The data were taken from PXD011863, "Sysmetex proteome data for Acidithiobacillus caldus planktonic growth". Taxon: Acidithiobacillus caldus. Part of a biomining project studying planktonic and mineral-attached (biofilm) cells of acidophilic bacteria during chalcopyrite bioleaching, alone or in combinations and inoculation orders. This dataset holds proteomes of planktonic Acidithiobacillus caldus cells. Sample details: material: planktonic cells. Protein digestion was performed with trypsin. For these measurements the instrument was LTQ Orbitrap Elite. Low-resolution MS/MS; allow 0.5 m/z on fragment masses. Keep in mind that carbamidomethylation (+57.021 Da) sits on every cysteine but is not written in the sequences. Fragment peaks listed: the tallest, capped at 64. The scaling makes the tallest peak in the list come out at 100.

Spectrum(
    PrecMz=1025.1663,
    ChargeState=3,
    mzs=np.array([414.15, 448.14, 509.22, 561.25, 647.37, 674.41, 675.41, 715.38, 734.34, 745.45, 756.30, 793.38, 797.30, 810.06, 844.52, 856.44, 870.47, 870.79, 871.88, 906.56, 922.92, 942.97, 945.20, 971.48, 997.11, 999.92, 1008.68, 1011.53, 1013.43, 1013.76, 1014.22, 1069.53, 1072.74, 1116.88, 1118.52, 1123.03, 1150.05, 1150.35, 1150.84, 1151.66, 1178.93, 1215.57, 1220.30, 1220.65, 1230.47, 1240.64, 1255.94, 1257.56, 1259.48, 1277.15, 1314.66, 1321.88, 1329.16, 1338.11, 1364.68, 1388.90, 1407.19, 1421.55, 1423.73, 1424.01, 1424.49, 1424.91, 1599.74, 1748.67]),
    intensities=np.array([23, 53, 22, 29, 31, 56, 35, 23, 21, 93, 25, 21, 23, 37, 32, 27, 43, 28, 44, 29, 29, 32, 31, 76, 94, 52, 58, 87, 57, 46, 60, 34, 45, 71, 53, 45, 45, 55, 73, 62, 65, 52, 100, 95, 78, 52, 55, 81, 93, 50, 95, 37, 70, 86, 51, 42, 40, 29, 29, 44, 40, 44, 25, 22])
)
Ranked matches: {"GGPGMPEMLTPTANIMGMGLGESVALITDGR": 0.90}
Calculated mass: 3072.4752 Da; Intensity explained: 20%; Bonds covered: 11 of 30; Protein: Dihydroxy-acid dehydratase (ilvD, A0A1E7YJZ1); Residues: 441-471; Observed mass: 3072.477 Da
Annotation:
448.14 y4
561.25 y5
674.41 y6
745.45 y7
844.52 y8
1338.11 y26++
870.47 b9
971.48 b10
1240.64 b13
734.34 b15++
1257.56 b26++
1421.55 b29++